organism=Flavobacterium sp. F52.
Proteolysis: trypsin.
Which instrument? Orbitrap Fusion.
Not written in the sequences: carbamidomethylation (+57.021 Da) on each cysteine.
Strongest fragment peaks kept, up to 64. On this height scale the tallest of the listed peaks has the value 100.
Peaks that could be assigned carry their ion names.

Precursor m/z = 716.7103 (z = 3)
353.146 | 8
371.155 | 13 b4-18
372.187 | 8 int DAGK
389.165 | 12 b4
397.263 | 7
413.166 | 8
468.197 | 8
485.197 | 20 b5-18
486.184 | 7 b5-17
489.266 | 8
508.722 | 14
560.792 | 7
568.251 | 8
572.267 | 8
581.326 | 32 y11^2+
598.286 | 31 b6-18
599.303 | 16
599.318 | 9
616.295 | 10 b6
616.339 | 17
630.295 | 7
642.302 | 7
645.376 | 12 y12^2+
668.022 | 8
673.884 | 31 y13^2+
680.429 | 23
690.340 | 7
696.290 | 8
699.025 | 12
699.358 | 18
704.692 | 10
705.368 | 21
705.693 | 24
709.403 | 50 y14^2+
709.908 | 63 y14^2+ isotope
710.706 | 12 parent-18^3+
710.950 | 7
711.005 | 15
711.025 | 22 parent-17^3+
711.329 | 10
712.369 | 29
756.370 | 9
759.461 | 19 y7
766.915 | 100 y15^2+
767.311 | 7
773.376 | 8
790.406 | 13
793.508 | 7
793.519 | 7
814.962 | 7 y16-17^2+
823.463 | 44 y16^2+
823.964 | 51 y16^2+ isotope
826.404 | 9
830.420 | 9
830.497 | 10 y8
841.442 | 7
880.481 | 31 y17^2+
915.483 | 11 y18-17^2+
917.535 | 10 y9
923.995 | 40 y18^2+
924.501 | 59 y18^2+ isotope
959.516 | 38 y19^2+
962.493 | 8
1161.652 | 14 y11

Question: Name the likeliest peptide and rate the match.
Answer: ETASNLDAGKPFSASDIALIK (0.99)

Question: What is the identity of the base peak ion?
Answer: m/z 766.915, ion y15^2+, the last 15 residues (DAGKPFSASDIALIK), charge 2+.